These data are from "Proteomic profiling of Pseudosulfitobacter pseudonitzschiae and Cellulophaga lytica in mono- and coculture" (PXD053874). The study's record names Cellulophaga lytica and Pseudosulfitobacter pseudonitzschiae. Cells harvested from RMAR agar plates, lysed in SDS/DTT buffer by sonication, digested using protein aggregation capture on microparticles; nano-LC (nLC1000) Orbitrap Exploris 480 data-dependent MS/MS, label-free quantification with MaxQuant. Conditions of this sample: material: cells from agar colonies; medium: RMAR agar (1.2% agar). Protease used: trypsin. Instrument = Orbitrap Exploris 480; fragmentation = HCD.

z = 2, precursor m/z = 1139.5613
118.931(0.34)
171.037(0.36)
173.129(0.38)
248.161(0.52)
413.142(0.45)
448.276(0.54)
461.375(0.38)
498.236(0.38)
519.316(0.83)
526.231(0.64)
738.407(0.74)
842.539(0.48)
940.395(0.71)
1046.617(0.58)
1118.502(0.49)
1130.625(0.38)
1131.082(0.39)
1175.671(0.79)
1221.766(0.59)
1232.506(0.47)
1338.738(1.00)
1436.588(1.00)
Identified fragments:
248.161  y2
448.276  y4
519.316  y5
842.539  y8
1046.617  y10
1175.671  y11
1338.738  y12
738.407  y13 2+
413.142  b3
526.231  b4
940.395  b7
1232.506  b9
1436.588  b11
498.236  a4
Assignment: [Gln->pyro-Glu]-QDWINYHYEGFPLIASLTK
Match confidence: confident
Monoisotopic mass: 2277.1106 Da; Share of listed intensity explained: 73%; Bond coverage: 10 of 18; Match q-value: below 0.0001; Protein: Gliding motility-associated protein GldM (Celly_0757, F0RCB2); Protein positions: 180-198; Observed mass: 2277.108 Da